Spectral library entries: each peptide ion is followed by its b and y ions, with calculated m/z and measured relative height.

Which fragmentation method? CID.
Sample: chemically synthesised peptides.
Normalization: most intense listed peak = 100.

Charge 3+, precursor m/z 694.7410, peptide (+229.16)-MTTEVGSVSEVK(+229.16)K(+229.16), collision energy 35
361.2107;28.0 [b1] 367.2704;15.0 [y2^2] 376.2757;44.0 [y1] 416.8047;59.0 [y3^2] 462.2584;18.0 [b2]
481.3260;26.0 [y4^2] 524.8420;65.0 [y5^2] 563.3060;23.0 [b3] 574.3762;18.0 [y6^2] 617.8922;21.0 [y7^2]
646.4030;77.0 [y8^2] 695.9371;1.0 [y9^2] 733.5336;38.0 [y2] 760.4584;17.0 [y10^2] 791.4171;41.0 [b5]
810.9822;48.0 [y11^2] 832.6021;25.0 [y3] 848.4385;17.0 [b6] 853.9736;51.0 [b12^2] 861.5061;100.0 [y12^2]
935.4705;24.0 [b7] 961.6447;14.0 [y4] 1034.5389;15.0 [b8] 1048.6766;40.0 [y5] 1121.5710;7.0 [b9]
1147.7451;2.0 [y6] 1234.7771;12.0 [y7] 1250.6135;16.0 [b10] 1291.7986;16.0 [y8] 1349.6820;6.0 [b11]
1390.8669;4.0 [y9] 1519.9095;1.0 [y10]

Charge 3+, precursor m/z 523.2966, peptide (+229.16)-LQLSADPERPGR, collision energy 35
243.1508;5.0 [y4^2] 329.1932;3.0 [y3] 356.1985;100.0 [y6^2] 471.3128;1.0 [b2] 584.3969;1.0 [b3]
620.3484;1.0 [b9^2] 711.3896;1.0 [y6] 857.4930;30.0 [b6]

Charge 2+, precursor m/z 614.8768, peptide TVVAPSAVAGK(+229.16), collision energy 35
201.1234;8.0 [b2] 300.1918;18.0 [b3] 371.2289;27.0 [b4] 376.2757;19.0 [y1] 429.7660;54.0 [y7^2]
433.2972;70.0 [y2] 465.2845;37.0 [y8^2] 468.2816;3.0 [b5] 504.3343;54.0 [y3] 514.8187;37.0 [y9^2]
555.3137;3.0 [b6] 564.3529;2.0 [y10^2] 603.4027;40.0 [y4] 626.3508;10.0 [b7] 674.4398;5.0 [y5]
725.4192;27.0 [b8] 761.4719;5.0 [y6] 796.4564;32.0 [b9] 853.4778;10.0 [b10] 858.5247;100.0 [y7]
929.5618;14.0 [y8] 1028.6301;6.0 [y9]

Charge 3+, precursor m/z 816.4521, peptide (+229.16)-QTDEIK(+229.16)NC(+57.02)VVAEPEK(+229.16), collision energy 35
358.2288;6.0 [b1] 376.2757;23.0 [y1] 459.2765;3.0 [b2] 505.3183;3.0 [y2] 574.3034;39.0 [b3]
602.3711;100.0 [y3] 703.3460;15.0 [b4] 731.4137;18.0 [y4] 773.9186;45.0 [b9^2] 802.4508;32.0 [y5]
823.4528;30.0 [b10^2] 858.9714;34.0 [b11^2] 873.0052;10.0 [y11^2] 901.5192;30.0 [y6] 923.4927;68.0 [b12^2]
937.5265;25.0 [y12^2] 995.0400;4.0 [y13^2] 1000.5876;8.0 [y7] 1036.5404;10.0 [b14^2] 1045.5638;9.0 [y14^2]
1160.6183;4.0 [y8] 1173.6880;2.0 [b6] 1274.6613;5.0 [y9] 1287.7308;1.0 [b7] 1645.8983;1.0 [b10]
1716.9354;2.0 [b11] 1845.9780;2.0 [b12]

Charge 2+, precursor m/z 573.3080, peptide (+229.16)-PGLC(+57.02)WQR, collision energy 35
175.1190;18.0 [y1] 303.1775;4.0 [y2] 384.2444;20.0 [b2] 410.2001;1.0 [y6^2] 489.2568;12.0 [y3]
497.3285;52.0 [b3] 649.2875;23.0 [y4] 657.3591;100.0 [b4] 762.3716;10.0 [y5] 819.3930;21.0 [y6]
843.4385;41.0 [b5] 971.4970;61.0 [b6]

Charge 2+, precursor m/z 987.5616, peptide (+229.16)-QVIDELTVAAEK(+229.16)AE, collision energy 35
358.2288;27.0 [b1] 457.2972;32.0 [b2] 570.3813;25.0 [b3] 576.3555;28.0 [y3] 685.4082;100.0 [b4]
705.3980;17.0 [y4] 776.4351;37.0 [y5] 814.4508;47.0 [b5] 847.4723;73.0 [y6] 878.5165;84.0 [b12^2]
914.0350;75.0 [b13^2] 927.5349;43.0 [b6] 946.5406;29.0 [y7] 1028.5825;23.0 [b7] 1047.5884;43.0 [y8]
1127.6510;16.0 [b8] 1160.6724;29.0 [y9] 1198.6881;29.0 [b9] 1269.7252;11.0 [b10] 1289.7150;69.0 [y10]
1398.7678;13.0 [b11] 1404.7419;31.0 [y11] 1517.8260;26.0 [y12] 1616.8944;17.0 [y13]

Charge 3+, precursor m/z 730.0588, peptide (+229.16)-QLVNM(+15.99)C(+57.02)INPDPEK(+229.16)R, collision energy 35
266.6920;21.4 [y2^2] 358.2288;3.6 [b1] 379.7397;100.0 [y4^2] 471.3128;3.6 [b2] 570.3813;7.1 [b3]
684.4242;3.6 [b4] 758.4722;7.1 [y4] 915.9738;3.6 [y13^2] 970.5519;3.6 [y6] 1430.6969;14.3 [b10]

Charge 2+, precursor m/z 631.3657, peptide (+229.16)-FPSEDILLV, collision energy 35
231.1703;25.0 [y2] 918.4770;33.3 [b6] 1031.5610;100.0 [b7]

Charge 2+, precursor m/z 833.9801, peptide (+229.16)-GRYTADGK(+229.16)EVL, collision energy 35
443.2928;3.0 [b2] 654.3773;5.0 [b8^2] 690.8879;2.0 [y10^2] 707.4038;1.0 [b4] 717.4708;1.0 [y4]
718.8986;29.0 [b9^2] 768.4327;17.0 [b10^2] 774.4922;99.0 [y5] 778.4409;13.0 [b5] 889.5192;3.0 [y6]
893.4678;100.0 [b6] 950.4893;1.0 [b7] 960.5563;2.0 [y7] 1061.6040;2.0 [y8] 1224.6674;4.0 [y9]

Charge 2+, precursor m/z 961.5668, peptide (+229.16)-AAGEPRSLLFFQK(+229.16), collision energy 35
301.2073;2.0 [b1] 372.2444;4.0 [b2] 376.2757;59.0 [y1] 429.2659;4.0 [b3] 504.3343;6.0 [y2]
558.3085;28.0 [b4] 562.8349;2.0 [b9^2] 636.3691;1.0 [b10^2] 651.4027;10.0 [y3] 682.9162;100.0 [y9^2]
773.9326;11.0 [b12^2] 775.9482;4.0 [y11^2] 798.4711;10.0 [y4] 811.4623;11.0 [b6] 898.4944;3.0 [b7]
911.5552;23.0 [y5] 1011.5784;2.0 [b8] 1024.6393;2.0 [y6] 1111.6713;7.0 [y7] 1124.6625;4.0 [b9]
1271.7310;6.0 [b10] 1364.8252;39.0 [y9] 1418.7993;7.0 [b11] 1546.8579;9.0 [b12] 1550.8893;4.0 [y11]
1621.9264;2.0 [y12]

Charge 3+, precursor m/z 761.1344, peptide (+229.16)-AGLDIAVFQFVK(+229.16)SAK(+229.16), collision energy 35
301.2073;7.6 [b1] 358.2288;7.6 [b2] 376.2757;37.7 [y1] 446.3050;18.9 [y4^2] 447.3128;17.0 [y2]
471.3128;7.6 [b3] 495.8392;13.2 [y5^2] 534.3448;34.0 [y3] 569.3734;26.4 [y6^2] 586.3398;83.0 [b4]
633.4027;18.9 [y7^2] 699.4238;32.1 [b5] 706.9370;37.7 [y8^2] 770.4610;37.7 [b6] 791.9897;24.5 [y10^2]
848.5317;100.0 [y11^2] 869.5294;47.2 [b7] 874.5292;47.2 [b12^2] 891.6028;39.6 [y4] 906.0452;30.2 [y12^2]
918.0452;9.4 [b13^2] 953.5638;24.5 [b14^2] 962.5872;7.6 [y13^2] 990.6712;39.6 [y5] 1016.5978;13.2 [b8]
1137.7396;13.2 [y6] 1144.6564;15.1 [b9] 1265.7982;7.6 [y7] 1291.7247;5.7 [b10] 1390.7932;5.7 [b11]
1412.8666;9.4 [y8] 1511.9351;1.9 [y9] 1582.9722;1.9 [y10]

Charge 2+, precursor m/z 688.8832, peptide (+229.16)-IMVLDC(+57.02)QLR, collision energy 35
288.6497;2.0 [y4^2] 343.2543;17.0 [b1] 416.2616;1.0 [y3] 474.2948;20.0 [b2] 573.3632;37.0 [b3]
576.2922;100.0 [y4] 801.4742;91.0 [b5] 804.4033;15.0 [y6] 903.4717;13.0 [y7] 961.5048;4.0 [b6]
1034.5122;36.0 [y8] 1089.5634;9.0 [b7] 1202.6475;7.0 [b8]

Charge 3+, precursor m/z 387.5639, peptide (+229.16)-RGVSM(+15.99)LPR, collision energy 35
175.1190;25.6 [y1] 193.1315;15.4 [y3^2] 222.1500;7.7 [b2^2] 266.6492;7.7 [y4^2] 271.6842;10.3 [b3^2]
272.1717;56.4 [y2] 310.1653;33.3 [y5^2] 315.2003;25.6 [b4^2] 359.6995;20.5 [y6^2] 443.2928;10.3 [b2]
445.2600;100.0 [b6^2] 493.7864;15.4 [b7^2] 532.2912;17.9 [y4] 619.3232;23.1 [y5] 776.4286;2.6 [b5]